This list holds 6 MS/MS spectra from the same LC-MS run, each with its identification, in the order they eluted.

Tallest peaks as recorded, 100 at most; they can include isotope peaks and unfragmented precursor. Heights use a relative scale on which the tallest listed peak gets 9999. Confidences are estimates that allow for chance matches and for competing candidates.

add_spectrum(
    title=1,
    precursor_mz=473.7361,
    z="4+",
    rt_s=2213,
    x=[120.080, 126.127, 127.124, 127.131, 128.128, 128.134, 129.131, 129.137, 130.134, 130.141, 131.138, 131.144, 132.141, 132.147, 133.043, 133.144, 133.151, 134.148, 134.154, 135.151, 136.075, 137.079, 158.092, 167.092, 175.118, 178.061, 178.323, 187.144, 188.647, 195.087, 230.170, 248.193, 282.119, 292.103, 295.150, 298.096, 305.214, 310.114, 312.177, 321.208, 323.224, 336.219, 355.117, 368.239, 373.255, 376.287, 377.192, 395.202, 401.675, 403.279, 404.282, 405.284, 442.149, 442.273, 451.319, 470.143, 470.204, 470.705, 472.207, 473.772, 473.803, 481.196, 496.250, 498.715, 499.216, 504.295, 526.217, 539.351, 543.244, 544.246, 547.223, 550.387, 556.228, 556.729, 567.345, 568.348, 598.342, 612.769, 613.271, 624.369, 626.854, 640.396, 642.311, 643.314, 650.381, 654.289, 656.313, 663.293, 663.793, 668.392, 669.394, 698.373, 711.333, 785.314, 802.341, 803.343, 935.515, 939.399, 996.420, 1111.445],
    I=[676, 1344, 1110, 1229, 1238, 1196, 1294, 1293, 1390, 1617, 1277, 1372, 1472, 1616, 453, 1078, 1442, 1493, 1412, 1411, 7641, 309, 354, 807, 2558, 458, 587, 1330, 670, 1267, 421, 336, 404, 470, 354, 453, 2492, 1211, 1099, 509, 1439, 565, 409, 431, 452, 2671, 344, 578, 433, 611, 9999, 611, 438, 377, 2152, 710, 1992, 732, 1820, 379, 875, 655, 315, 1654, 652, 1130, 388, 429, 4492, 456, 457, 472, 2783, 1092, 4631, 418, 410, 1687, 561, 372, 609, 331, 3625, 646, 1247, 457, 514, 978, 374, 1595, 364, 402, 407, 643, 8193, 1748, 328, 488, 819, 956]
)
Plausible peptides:
  (tmtpro)-VYTLDGHC(cam)VAC(cam)HR	high
Bond coverage: 11 of 12
Protein: E3 ubiquitin-protein ligase TRIM32 (TRIM32, Q13049)
Measured neutral mass: 1890.915 Da
Residues the ladder does not order: A10-C11
Interpreted peaks:
404.282 → b1
802.341 → y6
136.075 → Y immonium
567.345 → b2
543.244 → y4
642.311 → y5
556.228 → y9^2
376.287 → a1
175.118 → y1
305.214 → tag ion
470.204 → y7^2
803.343 → y6+i
612.769 → y10^2
498.715 → y8^2
130.141 → reporter
132.147 → reporter
668.392 → b3
134.148 → reporter
132.141 → reporter
133.151 → reporter
134.154 → reporter
135.151 → reporter
130.134 → reporter
131.144 → reporter
126.127 → reporter
129.131 → reporter
129.137 → reporter
131.138 → reporter
195.087 → int. GH
650.381 → b3-H2O
128.128 → reporter
127.131 → reporter
310.114 → int. DGH
128.134 → reporter
127.124 → reporter
312.177 → y2
556.729 → y9^2+i
133.144 → reporter
663.293 → y11^2
1111.445 → y9
996.420 → y8
167.092 → int. GH-CO
470.705 → y7^2+i
470.143 → int. DGHC(cam)
499.216 → y8^2+i
643.314 → y5+i
785.314 → y6-NH3
405.284 → b1+i
613.271 → y10^2+i
939.399 → y7
547.223 → y9-H2O^2
654.289 → y11-H2O^2
544.246 → y4+i
133.043 → C(cam) immonium
298.096 → int. HC(cam)
401.675 → y6^2
539.351 → a2
568.348 → b2+i
355.117 → int. GHC(cam)
526.217 → y4-NH3
663.793 → y11^2+i
669.394 → b3+i
158.092 → y1-NH3
295.150 → y2-NH3
640.396 → a3
935.515 → b6-H2O
137.079 → Y immonium+i

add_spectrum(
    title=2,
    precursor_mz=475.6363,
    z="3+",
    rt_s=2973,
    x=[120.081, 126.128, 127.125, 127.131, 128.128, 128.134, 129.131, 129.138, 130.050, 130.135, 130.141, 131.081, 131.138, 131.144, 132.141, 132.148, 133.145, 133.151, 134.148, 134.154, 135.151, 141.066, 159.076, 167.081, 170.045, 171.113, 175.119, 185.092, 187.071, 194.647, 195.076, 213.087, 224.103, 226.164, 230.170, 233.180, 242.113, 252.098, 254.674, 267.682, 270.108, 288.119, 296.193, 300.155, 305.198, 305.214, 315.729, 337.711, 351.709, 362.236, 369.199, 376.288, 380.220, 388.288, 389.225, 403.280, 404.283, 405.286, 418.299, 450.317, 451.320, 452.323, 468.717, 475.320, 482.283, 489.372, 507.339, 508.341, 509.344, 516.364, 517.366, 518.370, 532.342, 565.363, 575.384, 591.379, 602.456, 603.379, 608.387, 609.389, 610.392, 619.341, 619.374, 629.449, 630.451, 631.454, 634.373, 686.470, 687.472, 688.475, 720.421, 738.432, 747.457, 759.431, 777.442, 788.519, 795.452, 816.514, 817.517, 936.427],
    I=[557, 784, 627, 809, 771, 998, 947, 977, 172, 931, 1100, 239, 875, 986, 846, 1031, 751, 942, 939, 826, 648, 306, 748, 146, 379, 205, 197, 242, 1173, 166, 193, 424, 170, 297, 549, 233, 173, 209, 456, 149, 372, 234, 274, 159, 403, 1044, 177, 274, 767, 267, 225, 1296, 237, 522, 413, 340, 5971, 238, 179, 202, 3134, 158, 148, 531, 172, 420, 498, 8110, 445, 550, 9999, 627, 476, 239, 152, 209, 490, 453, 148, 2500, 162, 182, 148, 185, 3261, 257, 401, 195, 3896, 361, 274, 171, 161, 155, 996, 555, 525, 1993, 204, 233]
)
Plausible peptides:
  (tmtpro)-VLLGETGK(tmtpro)	high
Bond coverage: 7 of 7
Protein: Small ribosomal subunit protein uS17 (RPS11, P62280)
Measured neutral mass: 1423.887 Da
Residues the ladder does not order: none
Interpreted peaks:
517.366 → b2
508.341 → y2
404.283 → b1
687.472 → b4
630.451 → b3
451.320 → y1
609.389 → y3
816.514 → b5
376.288 → a1
187.071 → int. GE
130.141 → reporter
305.214 → tag ion
132.148 → reporter
128.134 → reporter
777.442 → y5-H2O
131.144 → reporter
129.138 → reporter
129.131 → reporter
133.151 → reporter
134.148 → reporter
130.135 → reporter
131.138 → reporter
132.141 → reporter
134.154 → reporter
127.131 → reporter
126.128 → reporter
128.128 → reporter
133.145 → reporter
159.076 → int. TG
135.151 → reporter
127.125 → reporter
518.370 → b2+i
788.519 → a5
795.452 → y5
602.456 → a3
254.674 → y2^2
509.344 → y2+i
489.372 → a2
389.225 → y5-H2O^2
305.198 → y3^2
270.108 → int. GET-H2O
688.475 → b4+i
141.066 → int. TG-H2O
226.164 → y1^2
296.193 → y3-H2O^2
720.421 → y4-H2O
631.454 → b3+i
131.081 → int. TG-CO
405.286 → b1+i
288.119 → int. GET
591.379 → y3-H2O
171.113 → int. LG
817.517 → b5+i
738.432 → y4
610.392 → y3+i
300.155 → int. LGE
452.323 → y1+i

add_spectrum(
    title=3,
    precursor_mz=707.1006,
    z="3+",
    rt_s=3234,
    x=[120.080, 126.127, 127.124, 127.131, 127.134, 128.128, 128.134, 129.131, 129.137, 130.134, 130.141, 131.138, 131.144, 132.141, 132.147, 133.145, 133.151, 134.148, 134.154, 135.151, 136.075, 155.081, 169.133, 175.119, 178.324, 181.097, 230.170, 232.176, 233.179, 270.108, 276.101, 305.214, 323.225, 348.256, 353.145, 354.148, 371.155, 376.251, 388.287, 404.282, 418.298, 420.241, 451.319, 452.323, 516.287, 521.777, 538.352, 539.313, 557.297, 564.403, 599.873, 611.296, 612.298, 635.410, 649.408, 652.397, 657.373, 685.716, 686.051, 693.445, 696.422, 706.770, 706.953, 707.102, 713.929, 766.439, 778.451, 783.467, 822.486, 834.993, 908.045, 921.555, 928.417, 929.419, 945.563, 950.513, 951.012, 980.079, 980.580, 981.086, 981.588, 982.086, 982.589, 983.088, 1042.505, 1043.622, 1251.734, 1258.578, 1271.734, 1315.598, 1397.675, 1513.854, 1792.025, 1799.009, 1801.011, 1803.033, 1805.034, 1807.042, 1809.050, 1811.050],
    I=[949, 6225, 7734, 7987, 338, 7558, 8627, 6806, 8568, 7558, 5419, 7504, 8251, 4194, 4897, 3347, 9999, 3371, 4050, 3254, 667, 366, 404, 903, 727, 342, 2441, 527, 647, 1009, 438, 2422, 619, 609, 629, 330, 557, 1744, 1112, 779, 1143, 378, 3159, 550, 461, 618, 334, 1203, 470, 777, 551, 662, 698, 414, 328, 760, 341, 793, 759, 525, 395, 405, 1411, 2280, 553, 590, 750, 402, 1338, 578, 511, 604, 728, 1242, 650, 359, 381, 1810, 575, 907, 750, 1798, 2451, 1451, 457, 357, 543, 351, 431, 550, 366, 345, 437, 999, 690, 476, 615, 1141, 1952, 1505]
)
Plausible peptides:
  (tmtpro)-AYINK(tmtpro)VEELK(tmtpro)	high
Bond coverage: 9 of 9
Protein: Acyl-CoA-binding protein (DBI, P07108)
Measured neutral mass: 2118.280 Da
Residues the ladder does not order: none
Interpreted peaks:
133.151 → reporter
128.134 → reporter
129.137 → reporter
131.144 → reporter
127.131 → reporter
127.124 → reporter
128.128 → reporter
130.134 → reporter
131.138 → reporter
129.131 → reporter
126.127 → reporter
130.141 → reporter
132.147 → reporter
132.141 → reporter
134.154 → reporter
134.148 → reporter
133.145 → reporter
135.151 → reporter
451.319 → y1
305.214 → tag ion
707.102 → precursor^3
376.251 → b1
822.486 → y4
539.313 → b2
564.403 → y2
652.397 → b3
778.451 → b8^2
136.075 → Y immonium
348.256 → a1
921.555 → y5
766.439 → b4
834.993 → b9^2
713.929 → b7^2
599.873 → b5^2
452.323 → y1+i
693.445 → y3
127.134 → reporter
649.408 → b6^2

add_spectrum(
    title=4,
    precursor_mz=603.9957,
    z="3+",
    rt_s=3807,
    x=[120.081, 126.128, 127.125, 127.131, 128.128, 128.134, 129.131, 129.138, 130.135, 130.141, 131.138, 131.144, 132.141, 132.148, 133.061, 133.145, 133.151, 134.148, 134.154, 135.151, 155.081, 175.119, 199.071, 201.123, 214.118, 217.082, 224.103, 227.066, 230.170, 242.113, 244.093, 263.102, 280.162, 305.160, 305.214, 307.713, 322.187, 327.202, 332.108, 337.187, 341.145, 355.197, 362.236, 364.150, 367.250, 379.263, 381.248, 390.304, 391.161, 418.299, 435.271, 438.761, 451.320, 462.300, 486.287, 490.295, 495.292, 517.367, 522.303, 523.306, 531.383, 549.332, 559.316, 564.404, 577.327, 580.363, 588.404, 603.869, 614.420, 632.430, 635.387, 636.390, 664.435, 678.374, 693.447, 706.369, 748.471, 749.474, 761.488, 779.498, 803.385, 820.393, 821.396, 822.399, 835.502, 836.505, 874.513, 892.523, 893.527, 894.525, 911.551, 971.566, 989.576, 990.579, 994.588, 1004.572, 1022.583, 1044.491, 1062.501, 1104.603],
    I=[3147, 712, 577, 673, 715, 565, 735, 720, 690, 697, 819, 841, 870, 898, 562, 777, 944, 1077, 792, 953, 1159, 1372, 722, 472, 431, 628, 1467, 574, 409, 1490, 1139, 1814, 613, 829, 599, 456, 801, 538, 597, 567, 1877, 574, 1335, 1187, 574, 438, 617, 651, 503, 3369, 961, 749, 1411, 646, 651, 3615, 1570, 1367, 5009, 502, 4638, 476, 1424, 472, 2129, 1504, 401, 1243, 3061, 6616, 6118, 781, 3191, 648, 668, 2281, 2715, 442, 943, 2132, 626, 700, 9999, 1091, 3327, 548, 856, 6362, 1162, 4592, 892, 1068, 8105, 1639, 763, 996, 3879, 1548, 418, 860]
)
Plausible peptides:
  (tmtpro)-GQSEDPGSLLSLFR	fairly high
Bond coverage: 13 of 13
Protein: Amino acid transporter heavy chain SLC3A2 (SLC3A2, P08195)
Measured neutral mass: 1808.965 Da
Residues the ladder does not order: none
Interpreted peaks:
821.396 → b5
989.576 → y9
892.523 → y8
635.387 → y5
522.303 → y4
490.295 → b2
835.502 → y7
120.081 → F immonium
748.471 → y6
706.369 → b4
577.327 → b3
990.579 → y9+i
495.292 → y9^2
1044.491 → b8-H2O
242.113 → int. PGS
224.103 → int. PGS-H2O
559.316 → b3-H2O
175.119 → y1
362.236 → b1
893.527 → y8+i
155.081 → int. PG
822.399 → b5+i
134.148 → reporter
971.566 → y9-H2O
435.271 → y3
135.151 → reporter
133.151 → reporter
132.148 → reporter
132.141 → reporter
1104.603 → y10
874.513 → y8-H2O
131.144 → reporter
305.160 → y2-NH3
131.138 → reporter
322.187 → y2
134.154 → reporter
636.390 → y5+i
133.145 → reporter
129.131 → reporter
199.071 → int. SE-H2O
129.138 → reporter
128.128 → reporter
126.128 → reporter
130.141 → reporter
130.135 → reporter
127.131 → reporter
486.287 → y9-H2O^2
678.374 → a4
462.300 → a2
217.082 → int. SE
803.385 → b5-H2O
305.214 → tag ion
332.108 → int. SED
127.125 → reporter
355.197 → int. PGSL
128.134 → reporter
836.505 → y7+i
523.306 → y4+i
549.332 → a3
201.123 → int. SL
749.474 → y6+i
1062.501 → b8

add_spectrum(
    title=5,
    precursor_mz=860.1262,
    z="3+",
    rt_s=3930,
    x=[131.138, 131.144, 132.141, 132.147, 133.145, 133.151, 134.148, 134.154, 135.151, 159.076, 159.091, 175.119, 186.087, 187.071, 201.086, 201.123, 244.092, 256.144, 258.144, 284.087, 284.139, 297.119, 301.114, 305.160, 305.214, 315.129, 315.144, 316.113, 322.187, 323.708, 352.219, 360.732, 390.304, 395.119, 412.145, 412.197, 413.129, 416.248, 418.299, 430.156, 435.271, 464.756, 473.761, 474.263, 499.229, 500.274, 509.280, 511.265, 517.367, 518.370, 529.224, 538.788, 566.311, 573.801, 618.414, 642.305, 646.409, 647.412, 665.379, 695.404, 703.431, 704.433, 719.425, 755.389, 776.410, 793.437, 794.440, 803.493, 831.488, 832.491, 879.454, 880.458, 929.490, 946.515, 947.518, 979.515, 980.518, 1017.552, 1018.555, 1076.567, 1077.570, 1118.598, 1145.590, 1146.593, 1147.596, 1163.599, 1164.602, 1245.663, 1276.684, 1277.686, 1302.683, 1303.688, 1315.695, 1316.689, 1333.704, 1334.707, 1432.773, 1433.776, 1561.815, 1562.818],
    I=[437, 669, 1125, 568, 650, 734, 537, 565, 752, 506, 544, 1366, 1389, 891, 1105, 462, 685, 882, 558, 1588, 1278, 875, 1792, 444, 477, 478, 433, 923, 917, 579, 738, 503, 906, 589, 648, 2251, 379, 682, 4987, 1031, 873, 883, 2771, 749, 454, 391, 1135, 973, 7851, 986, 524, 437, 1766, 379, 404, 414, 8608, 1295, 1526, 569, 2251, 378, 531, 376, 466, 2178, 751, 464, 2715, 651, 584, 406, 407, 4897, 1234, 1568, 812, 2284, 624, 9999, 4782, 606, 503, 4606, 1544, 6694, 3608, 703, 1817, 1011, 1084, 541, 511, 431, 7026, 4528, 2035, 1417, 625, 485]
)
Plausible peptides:
  (tmtpro)-IVEGQDAEVGLSPWQVMLFR	high
Bond coverage: 19 of 19
Protein: Prothrombin (F2, P00735)
Measured neutral mass: 2577.357 Da
Residues the ladder does not order: none
Interpreted peaks:
1076.567 → y8
646.409 → b3
517.367 → b2
1333.704 → y11
1163.599 → y9
418.299 → b1
946.515 → b6
1077.570 → y8+i
1146.593 → b8
1334.707 → y11+i
1164.602 → y9+i
831.488 → b5
1017.552 → b7
412.197 → int. PWQ
703.431 → b4
793.437 → y6
1432.773 → y12
1276.684 → y10
301.114 → int. GQD
566.311 → y4
979.515 → y7
1147.596 → b8+i
665.379 → y5
1433.776 → y12+i
186.087 → int. GQ
175.119 → y1
647.412 → b3+i
284.139 → int. PW
947.518 → b6+i
132.141 → reporter
201.086 → int. AE
1302.683 → b10
430.156 → int. EGQD
1277.686 → y10+i
518.370 → b2+i
511.265 → int. PWQV
316.113 → int. DAE
322.187 → y2
390.304 → a1
187.071 → int. EG
256.144 → int. PW-CO
297.119 → int. EGQ-H2O
435.271 → y3
980.518 → y7+i
135.151 → reporter
794.440 → y6+i
133.151 → reporter
1245.663 → b9
244.092 → int. QD
131.144 → reporter
832.491 → b5+i
133.145 → reporter
1561.815 → y13
1018.555 → b7+i
1118.598 → a8
132.147 → reporter
134.154 → reporter
258.144 → int. GLS
159.091 → W immonium
1303.688 → b10+i
134.148 → reporter
1315.695 → y11-H2O
159.076 → int. EG-CO
1145.590 → y9-H2O
1562.818 → y13+i
315.129 → int. EGQ
305.214 → tag ion
776.410 → y6-NH3
803.493 → a5
201.123 → int. LS
499.229 → int. SPWQ
305.160 → y2-NH3
131.138 → reporter
538.788 → y8^2
315.144 → int. WQ
1316.689 → y11-H2O+i
642.305 → int. PWQVM
929.490 → b6-NH3
618.414 → a3
704.433 → b4+i
755.389 → int. PWQVML

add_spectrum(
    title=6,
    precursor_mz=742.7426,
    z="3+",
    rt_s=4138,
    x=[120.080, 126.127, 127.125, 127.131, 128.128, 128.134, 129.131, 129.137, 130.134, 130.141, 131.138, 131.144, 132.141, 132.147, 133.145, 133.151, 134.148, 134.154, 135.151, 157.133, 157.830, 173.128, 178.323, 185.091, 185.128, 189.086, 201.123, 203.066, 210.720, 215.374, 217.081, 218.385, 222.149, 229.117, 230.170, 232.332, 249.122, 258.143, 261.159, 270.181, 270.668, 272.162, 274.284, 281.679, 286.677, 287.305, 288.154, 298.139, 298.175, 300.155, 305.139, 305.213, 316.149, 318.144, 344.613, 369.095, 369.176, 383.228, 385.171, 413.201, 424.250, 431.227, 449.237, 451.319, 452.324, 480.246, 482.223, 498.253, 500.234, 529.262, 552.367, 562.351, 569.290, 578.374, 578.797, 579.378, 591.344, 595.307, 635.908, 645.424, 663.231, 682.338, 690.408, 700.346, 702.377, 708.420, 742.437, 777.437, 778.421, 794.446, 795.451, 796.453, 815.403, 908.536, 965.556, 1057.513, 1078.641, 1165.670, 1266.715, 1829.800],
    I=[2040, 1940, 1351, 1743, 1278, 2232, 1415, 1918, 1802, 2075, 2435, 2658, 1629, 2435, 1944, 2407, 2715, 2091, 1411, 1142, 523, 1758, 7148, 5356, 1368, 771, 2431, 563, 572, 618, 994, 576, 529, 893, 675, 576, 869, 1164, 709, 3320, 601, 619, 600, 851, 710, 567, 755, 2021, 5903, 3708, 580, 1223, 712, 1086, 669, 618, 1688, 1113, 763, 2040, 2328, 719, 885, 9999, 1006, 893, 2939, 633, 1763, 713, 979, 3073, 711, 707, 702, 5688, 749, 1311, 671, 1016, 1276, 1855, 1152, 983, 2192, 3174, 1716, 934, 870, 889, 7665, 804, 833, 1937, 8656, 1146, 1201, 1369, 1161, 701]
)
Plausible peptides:
  (ac)-AALDSLSLFTSLGLSEQK(tmtpro)	high
Bond coverage: 14 of 17
Protein: Glutamine--tRNA ligase (QARS1, P47897)
Measured neutral mass: 2225.206 Da
Residues the ladder does not order: A1-A2, L6-S7, L8-F9
Interpreted peaks:
451.319 → y1
965.556 → y6
795.451 → y4
298.175 → b3
579.378 → y2
185.091 → b2
300.155 → int. ALD
270.181 → a3
708.420 → y3
562.351 → y2-NH3
482.223 → b5-H2O
134.148 → reporter
131.144 → reporter
131.138 → reporter
132.147 → reporter
201.123 → int. SL
133.151 → reporter
128.134 → reporter
134.154 → reporter
130.141 → reporter
120.080 → F immonium
413.201 → b4
298.139 → int. LDS-H2O
133.145 → reporter
126.127 → reporter
908.536 → y5
129.137 → reporter
682.338 → b7-H2O
130.134 → reporter
500.234 → b5
173.128 → int. SL-CO
127.131 → reporter
132.141 → reporter
129.131 → reporter
135.151 → reporter
1165.670 → y8
185.128 → int. AL
127.125 → reporter
595.307 → b6-H2O
128.128 → reporter
305.213 → tag ion
1078.641 → y7
258.143 → int. SLG
1266.715 → y9
690.408 → y3-H2O
157.133 → int. AL-CO
452.324 → y1+i
217.081 → int. SE
700.346 → b7
777.437 → y4-H2O
229.117 → int. LD
449.237 → int. SLFT
778.421 → y4-NH3
249.122 → int. FT
281.679 → y2-NH3^2
796.453 → y4+i
189.086 → int. TS
288.154 → int. SLS
316.149 → int. LDS
261.159 → int. LF
203.066 → int. DS

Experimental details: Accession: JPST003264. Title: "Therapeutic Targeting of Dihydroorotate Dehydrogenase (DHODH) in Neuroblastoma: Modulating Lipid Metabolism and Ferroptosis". The sample derives from Homo sapiens. The study tests whether the multi-kinase inhibitor Regorafenib acts through DHODH inhibition in neuroblastoma. Proteomes of SK-N-BE(2)C cells treated with Regorafenib or DMSO were compared with DHODH shRNA knockdown and LacZ control cells, three biological replicates each. All samples were multiplexed in one TMTpro 18-plex set and fractionated. Sample conditions: strain: SK-N-BE(2)C; material: cells; medium: DMEM with 10% fetal bovine serum; mixed conditions: Regorafenib vs DMSO vehicle, DHODH shRNA knockdown vs LacZ control; fraction: fraction 7. Digestion enzyme: trypsin. Spectra were recorded on Orbitrap Fusion Lumos using HCD fragmentation.